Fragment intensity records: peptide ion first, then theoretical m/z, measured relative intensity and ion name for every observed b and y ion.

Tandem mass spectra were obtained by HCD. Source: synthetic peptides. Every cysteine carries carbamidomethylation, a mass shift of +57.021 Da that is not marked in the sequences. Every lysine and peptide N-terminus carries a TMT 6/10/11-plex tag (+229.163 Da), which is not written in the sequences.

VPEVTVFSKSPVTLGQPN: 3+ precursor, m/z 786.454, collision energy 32
133.061 = 0.06 <y1+> | 230.114 = 1.00 <y2+> | 329.239 = 0.25 <b1+> | 415.194 = 0.03 <y4+>
555.334 = 0.04 <b3+> | 654.402 = 0.04 <b4+> | 723.442 = 0.16 <b9++> | 755.450 = 0.03 <b5+>
766.958 = 0.20 <b10++> | 854.518 = 0.05 <b6+> | 865.019 = 0.18 <b12++> | 915.542 = 0.16 <b13++>
972.085 = 0.08 <b14++> | 1000.595 = 0.14 <b15++> | 1001.587 = 0.07 <b7+> | 1064.625 = 0.47 <b16++>

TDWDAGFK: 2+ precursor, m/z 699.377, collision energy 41
331.218 = 0.20 <b1+> | 376.276 = 0.43 <y1+> | 446.245 = 1.00 <b2+> | 523.344 = 0.16 <y2+>
580.366 = 0.32 <y3+> | 632.324 = 0.09 <b3+> | 651.403 = 0.63 <y4+> | 747.351 = 0.79 <b4+>
766.430 = 0.17 <y5+> | 818.388 = 0.13 <b5+> | 875.410 = 0.21 <b6+> | 952.509 = 0.23 <y6+>
1022.478 = 0.10 <b7+> | 1067.536 = 0.09 <y7+>

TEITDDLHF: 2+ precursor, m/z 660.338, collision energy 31
303.145 = 0.25 <y2+> | 331.218 = 0.02 <b1+> | 416.229 = 0.08 <y3+> | 460.260 = 0.05 <b2+>
531.256 = 0.02 <y4+> | 573.345 = 0.07 <b3+> | 577.798 = 0.16 <b8++> | 674.392 = 0.03 <b4+>
789.419 = 0.11 <b5+> | 860.415 = 0.02 <y7+> | 904.446 = 1.00 <b6+> | 1017.530 = 0.78 <b7+>

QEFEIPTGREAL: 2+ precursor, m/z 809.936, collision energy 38
132.102 = 0.05 <y1+> | 203.139 = 0.03 <y2+> | 358.229 = 0.37 <b1+> | 487.271 = 0.40 <b2+>
488.283 = 0.07 <y4+> | 545.304 = 0.06 <y5+> | 634.340 = 0.20 <b3+> | 644.348 = 0.15 <b9++>
646.352 = 0.03 <y6+> | 708.870 = 0.08 <b10++> | 743.405 = 0.48 <y7+> | 744.388 = 0.15 <b11++>
763.382 = 1.00 <b4+> | 856.489 = 0.28 <y8+> | 876.466 = 0.51 <b5+> | 985.531 = 0.08 <y9+>
1074.567 = 0.03 <b7+> | 1131.588 = 0.02 <b8+> | 1132.600 = 0.17 <y10+> | 1261.642 = 0.14 <y11+>

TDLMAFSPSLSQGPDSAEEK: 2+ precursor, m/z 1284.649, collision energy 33
331.218 = 0.12 <b1+> | 376.276 = 0.59 <y1+> | 446.245 = 1.00 <b2+> | 505.318 = 0.34 <y2+>
559.329 = 0.52 <b3+> | 634.361 = 0.23 <y3+> | 690.369 = 0.73 <b4+> | 705.398 = 0.13 <y4+>
761.406 = 0.85 <b5+> | 787.399 = 0.04 <y13++> | 792.430 = 0.71 <y5+> | 907.457 = 0.05 <y6+>
908.475 = 0.74 <b6+> | 995.507 = 0.66 <b7+> | 1004.510 = 0.23 <y7+> | 1061.531 = 0.42 <y8+>
1179.592 = 0.09 <b9+> | 1189.590 = 0.07 <y9+> | 1276.622 = 0.63 <y10+> | 1292.676 = 0.09 <b10+>
1379.708 = 0.04 <b11+> | 1389.706 = 0.05 <y11+> | 1476.738 = 0.03 <y12+> | 1507.766 = 0.04 <b12+>
1564.788 = 0.03 <b13+> | 1573.791 = 0.22 <y13+> | 1660.823 = 0.09 <y14+> | 1661.841 = 0.13 <b14+>
1776.868 = 0.03 <b15+> | 1807.891 = 0.02 <y15+> | 1878.928 = 0.02 <y16+>

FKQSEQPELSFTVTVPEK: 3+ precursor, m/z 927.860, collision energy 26
301.689 = 0.04 <y3++> | 376.276 = 0.05 <y1+> | 505.318 = 0.01 <y2+> | 539.818 = 0.03 <b5++>
602.371 = 1.00 <y3+> | 603.848 = 0.16 <b6++> | 701.440 = 0.14 <y4+> | 716.895 = 0.13 <b8++>
773.438 = 0.20 <b9++> | 788.445 = 0.03 <y12++> | 802.487 = 0.28 <y5+> | 816.953 = 0.19 <b10++>
890.488 = 0.16 <b11++> | 901.556 = 0.11 <y6+> | 941.012 = 0.26 <b12++> | 990.546 = 0.19 <b13++>
1002.603 = 0.11 <y7+> | 1041.070 = 0.21 <b14++> | 1078.630 = 0.01 <b5+> | 1090.604 = 0.10 <b15++>
1149.672 = 0.04 <y8+> | 1206.688 = 0.05 <b6+> | 1236.704 = 0.05 <y9+>

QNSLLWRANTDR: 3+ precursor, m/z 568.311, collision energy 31
175.119 = 0.56 <y1+> | 290.146 = 0.01 <y2+> | 358.229 = 0.03 <b1+> | 391.194 = 0.02 <y3+>
459.731 = 0.02 <y7++> | 472.272 = 0.04 <b2+> | 505.237 = 0.04 <y4+> | 516.273 = 0.01 <y8++>
559.304 = 0.13 <b3+> | 564.330 = 0.11 <b7++> | 576.274 = 0.12 <y5+> | 599.848 = 0.01 <b8++>
616.331 = 0.02 <y10++> | 656.870 = 0.05 <b9++> | 672.388 = 0.19 <b4+> | 673.352 = 0.09 <y11++>
707.394 = 0.04 <b10++> | 764.907 = 1.00 <b11++> | 785.472 = 0.17 <b5+> | 971.551 = 0.02 <b6+>

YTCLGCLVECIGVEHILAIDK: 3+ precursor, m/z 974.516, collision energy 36
376.276 = 0.57 <y1+> | 393.234 = 0.08 <b1+> | 491.303 = 0.28 <y2+> | 494.281 = 0.05 <b2+>
519.829 = 0.05 <y7++> | 604.387 = 0.35 <y3+> | 654.312 = 0.05 <b3+> | 662.395 = 0.07 <y10++>
675.424 = 0.61 <y4+> | 767.396 = 0.08 <b4+> | 788.508 = 1.00 <y5+> | 824.417 = 0.07 <b5+>
901.592 = 0.35 <y6+> | 984.448 = 0.37 <b6+> | 1010.978 = 0.30 <b15++> | 1038.651 = 0.24 <y7+>
1067.520 = 0.09 <b16++> | 1097.532 = 0.29 <b7+> | 1124.062 = 0.05 <b17++> | 1167.693 = 0.08 <y8+>
1196.600 = 0.29 <b8+> | 1323.783 = 0.17 <y10+> | 1325.643 = 0.25 <b9+> | 1883.890 = 0.06 <b14+>

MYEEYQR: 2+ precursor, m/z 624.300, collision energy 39
175.119 = 1.00 <y1+> | 303.178 = 0.10 <y2+> | 361.211 = 0.42 <b1+> | 466.241 = 0.37 <y3+>
524.274 = 0.23 <b2+> | 595.283 = 0.23 <y4+> | 653.317 = 0.41 <b3+> | 724.326 = 0.07 <y5+>
782.359 = 0.67 <b4+> | 887.389 = 0.18 <y6+> | 945.423 = 0.16 <b5+> | 1073.481 = 0.12 <b6+>

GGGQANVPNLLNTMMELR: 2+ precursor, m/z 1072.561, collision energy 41
175.119 = 0.37 <y1+> | 287.192 = 0.11 <b1+> | 288.203 = 0.34 <y2+> | 344.213 = 0.11 <b2+>
401.235 = 0.15 <b3+> | 417.246 = 0.05 <y3+> | 529.293 = 0.45 <b4+> | 548.286 = 0.06 <y4+>
600.330 = 0.32 <b5+> | 679.327 = 0.05 <y5+> | 714.373 = 1.00 <b6+> | 780.374 = 0.07 <y6+>
813.442 = 0.35 <b7+> | 894.417 = 0.06 <y7+> | 1007.501 = 0.04 <y8+> | 1024.537 = 0.06 <b9+>
1120.585 = 0.04 <y9+> | 1137.621 = 0.04 <b10+> | 1331.681 = 0.22 <y11+>

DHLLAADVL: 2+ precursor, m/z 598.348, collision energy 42
132.102 = 0.03 <y1+> | 231.170 = 0.03 <y2+> | 345.197 = 0.17 <b1+> | 346.197 = 0.02 <y3+>
354.716 = 0.22 <b4++> | 390.234 = 0.16 <b5++> | 425.753 = 0.01 <b6++> | 482.256 = 1.00 <b2+>
483.266 = 0.27 <b7++> | 595.340 = 0.44 <b3+> | 708.424 = 0.09 <b4+> | 779.461 = 0.04 <b5+>
850.498 = 0.01 <b6+> | 965.525 = 0.04 <b7+>

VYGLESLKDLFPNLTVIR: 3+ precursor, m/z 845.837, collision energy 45
175.119 = 0.83 <y1+> | 288.203 = 0.13 <y2+> | 329.239 = 0.88 <b1+> | 387.271 = 0.12 <y3+>
480.287 = 0.03 <y8++> | 488.319 = 0.12 <y4+> | 492.302 = 0.32 <b2+> | 549.323 = 0.56 <b3+>
601.403 = 0.11 <y5+> | 662.407 = 0.35 <b4+> | 674.916 = 0.08 <b8++> | 715.446 = 0.06 <y6+>
732.429 = 1.00 <b9++> | 772.972 = 0.02 <y11++> | 788.971 = 0.24 <b10++> | 791.450 = 0.33 <b5+>
812.499 = 0.43 <y7+> | 862.505 = 0.14 <b11++> | 873.030 = 0.03 <y13++> | 878.482 = 0.28 <b6+>
959.567 = 0.20 <y8+> | 968.053 = 0.07 <b13++> | 991.566 = 0.07 <b7+> | 1072.651 = 0.54 <y9+>
1187.678 = 0.14 <y10+>